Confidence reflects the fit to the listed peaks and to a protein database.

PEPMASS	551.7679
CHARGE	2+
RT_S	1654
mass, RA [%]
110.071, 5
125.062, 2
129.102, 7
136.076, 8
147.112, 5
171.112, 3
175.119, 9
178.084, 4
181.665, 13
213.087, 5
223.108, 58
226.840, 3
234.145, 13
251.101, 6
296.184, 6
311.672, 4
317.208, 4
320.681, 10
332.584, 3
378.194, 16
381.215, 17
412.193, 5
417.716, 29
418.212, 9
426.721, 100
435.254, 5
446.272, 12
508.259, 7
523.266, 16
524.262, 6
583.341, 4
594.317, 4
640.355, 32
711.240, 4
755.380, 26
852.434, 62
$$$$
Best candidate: SYPDGHTAVR - 0.99
Error: +0.8 ppm
Bonds covered: 5 of 9
Protein's organism: Mycobacterium tuberculosis
Residues the ladder does not order: S1-Y2, G5-H6, T7-V9
Fragment matches: {"y1": 175.12, "y4": 446.27, "y6": 640.36, "y6^2": 320.68, "y7": 755.38, "y7^2": 378.19, "y8": 852.43, "y8^2": 426.72, "b2": 251.10, "y6-18^2": 311.67, "y8-18^2": 417.72, "y8-17^2": 418.21, "a2": 223.11, "AV internal": 171.11, "PD internal": 213.09, "imm(H)": 110.07, "imm(Y)": 136.08}

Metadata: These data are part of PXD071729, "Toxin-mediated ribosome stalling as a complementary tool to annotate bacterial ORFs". The biological source of the sample is Mycobacterium tuberculosis H37Rv. The enzyme used for digestion was trypsin. Which instrument? Orbitrap Eclipse.